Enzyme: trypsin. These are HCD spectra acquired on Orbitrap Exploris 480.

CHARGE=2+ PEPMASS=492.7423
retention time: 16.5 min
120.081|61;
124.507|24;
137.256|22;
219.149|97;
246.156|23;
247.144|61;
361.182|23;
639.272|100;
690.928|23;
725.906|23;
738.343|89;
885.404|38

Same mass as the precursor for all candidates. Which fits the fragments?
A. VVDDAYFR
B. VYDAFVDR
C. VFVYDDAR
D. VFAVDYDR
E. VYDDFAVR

C: VFVYDDAR. For the b and y ions, the match counts are 1 for A, 1 for B, 6 for C, 3 for D and 1 for E.

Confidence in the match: very strong, 99%
Peak identities:
m/z 246.156: y2
m/z 361.182: y3
m/z 639.272: y5
m/z 738.343: y6
m/z 885.404: y7
m/z 247.144: b2
m/z 219.149: a2
m/z 120.081: Imm-F